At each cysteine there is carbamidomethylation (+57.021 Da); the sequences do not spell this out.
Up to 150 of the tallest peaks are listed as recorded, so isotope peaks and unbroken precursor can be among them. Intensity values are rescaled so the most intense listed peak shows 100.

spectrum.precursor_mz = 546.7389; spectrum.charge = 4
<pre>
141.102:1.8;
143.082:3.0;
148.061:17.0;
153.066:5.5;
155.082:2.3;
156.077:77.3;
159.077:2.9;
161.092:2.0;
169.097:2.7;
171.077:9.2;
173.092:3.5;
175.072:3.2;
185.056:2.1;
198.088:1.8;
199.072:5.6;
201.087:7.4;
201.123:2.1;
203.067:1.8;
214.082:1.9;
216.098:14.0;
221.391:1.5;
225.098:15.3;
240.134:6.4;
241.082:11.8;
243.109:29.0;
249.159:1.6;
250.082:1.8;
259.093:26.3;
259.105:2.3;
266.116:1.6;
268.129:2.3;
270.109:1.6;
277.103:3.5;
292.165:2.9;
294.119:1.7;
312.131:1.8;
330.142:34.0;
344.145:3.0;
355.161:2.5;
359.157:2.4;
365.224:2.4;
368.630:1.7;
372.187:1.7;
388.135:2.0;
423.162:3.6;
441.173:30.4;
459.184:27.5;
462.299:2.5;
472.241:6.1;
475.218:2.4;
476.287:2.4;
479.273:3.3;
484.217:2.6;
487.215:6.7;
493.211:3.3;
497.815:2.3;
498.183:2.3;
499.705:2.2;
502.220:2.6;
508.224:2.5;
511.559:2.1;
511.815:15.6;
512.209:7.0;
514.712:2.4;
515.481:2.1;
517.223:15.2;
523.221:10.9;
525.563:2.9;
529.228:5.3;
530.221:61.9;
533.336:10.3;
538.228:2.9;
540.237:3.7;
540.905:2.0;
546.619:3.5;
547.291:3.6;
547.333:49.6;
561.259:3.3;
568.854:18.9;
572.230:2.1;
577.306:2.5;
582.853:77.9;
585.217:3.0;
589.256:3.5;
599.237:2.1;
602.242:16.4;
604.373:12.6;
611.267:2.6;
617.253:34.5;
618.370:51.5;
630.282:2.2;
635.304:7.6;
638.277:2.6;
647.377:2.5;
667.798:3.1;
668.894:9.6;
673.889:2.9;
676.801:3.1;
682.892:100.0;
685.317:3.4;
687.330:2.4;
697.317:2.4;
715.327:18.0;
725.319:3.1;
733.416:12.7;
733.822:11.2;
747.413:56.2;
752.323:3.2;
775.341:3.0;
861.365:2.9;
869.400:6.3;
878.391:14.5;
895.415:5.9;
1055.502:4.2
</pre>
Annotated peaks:
y1 +H 156.08
y2 +S 243.11
y3 +S 330.14
y4 +E 459.18
y5 +A 530.22
y6 +S 617.25
b3 +NEK 372.19
b4 +D 487.22
b5 +D 602.24
b6 +L 715.33
b7 +Y 878.39
b9++ +KD 561.26
b12++ +SSG 676.80
b13++ +N 733.82
y2-H2O 225.10
y3-H2O 312.13
y4-H2O 441.17
y5-H2O 512.21
y6-H2O 599.24
b3-NH3 355.16
b5-NH3 585.22
b6-H2O 697.32
b7-NH3 861.37
b12-H2O++ 667.80
b14-H2O++ 775.34
a2 216.10
a6 687.33
internal-SA 159.08
internal-AE-CO 173.09
internal-SS 175.07
internal-DS-H2O 185.06
internal-AE 201.09
internal-DS 203.07
internal-SGN 259.11
internal-YK 292.17
internal-DDL 344.15
internal-KDD 359.16
internal-KDDL 472.24
Candidate sequences:
1) NEKDDLYKDSSGNTSAESSH (prob. 99%)
Modifications: none
Elemental formula: C87H134N26O40
Monoisotopic mass: 2182.9251 Da
Observed mass: 2182.926 Da

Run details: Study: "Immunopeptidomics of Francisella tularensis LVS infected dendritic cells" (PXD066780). The spectra come from peptides that were not subjected to protease digestion. The measurements were made on Q Exactive.